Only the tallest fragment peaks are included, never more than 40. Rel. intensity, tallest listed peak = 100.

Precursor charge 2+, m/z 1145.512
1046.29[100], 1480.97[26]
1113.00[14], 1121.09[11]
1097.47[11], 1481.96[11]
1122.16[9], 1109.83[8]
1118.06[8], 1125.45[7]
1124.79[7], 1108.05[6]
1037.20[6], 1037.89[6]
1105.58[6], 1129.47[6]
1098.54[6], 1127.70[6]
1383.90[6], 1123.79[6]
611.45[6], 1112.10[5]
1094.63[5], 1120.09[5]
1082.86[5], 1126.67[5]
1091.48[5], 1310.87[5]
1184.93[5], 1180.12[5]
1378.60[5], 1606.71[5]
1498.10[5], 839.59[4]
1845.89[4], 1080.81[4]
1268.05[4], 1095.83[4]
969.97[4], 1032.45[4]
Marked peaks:
1480.97 → y14
1046.29 → y22^2+
1481.96 → y14 isotope
Interpretation: QAPPSGGGSAPGGETAEAEYDDVK [60%]

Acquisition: Sample origin: Selaginella moellendorffii. Recorded for this sample: run type: fraction series; material: green tissue; extract: native protein extract, size exclusion chromatography; fraction: SEC fraction 04. Digestion protease: trypsin. Instrument for these spectra: Orbitrap Fusion Lumos. Fragments were measured at unit resolution, so match them within 0.5 m/z.